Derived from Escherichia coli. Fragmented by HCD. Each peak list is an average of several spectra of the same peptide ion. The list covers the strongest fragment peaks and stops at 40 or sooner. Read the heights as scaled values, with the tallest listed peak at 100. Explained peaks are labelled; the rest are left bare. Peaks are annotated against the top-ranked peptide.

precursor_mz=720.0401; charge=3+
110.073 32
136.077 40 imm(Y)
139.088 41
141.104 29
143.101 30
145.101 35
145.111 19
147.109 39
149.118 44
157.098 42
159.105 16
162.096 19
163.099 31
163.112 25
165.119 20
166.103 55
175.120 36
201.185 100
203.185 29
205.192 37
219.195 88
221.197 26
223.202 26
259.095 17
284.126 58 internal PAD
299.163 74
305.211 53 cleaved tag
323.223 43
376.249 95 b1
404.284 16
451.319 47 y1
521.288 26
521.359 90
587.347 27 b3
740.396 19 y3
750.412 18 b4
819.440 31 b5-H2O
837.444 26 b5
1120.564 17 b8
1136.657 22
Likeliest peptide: [iTRAQ8plex]-APNYSPADVAQC[Carbamidomethyl]EK[iTRAQ8plex]
Conf.: near certain, 99%
Backbone bonds with an ion: 7 of 13; Source protein: Phospho-2-dehydro-3-deoxyheptonate aldolase, Tyr-sensitive (aroF, P00888); Protein positions: 239-252; Order taken from the database: P2-N3, P6-D8, V9-Q11, C12-E13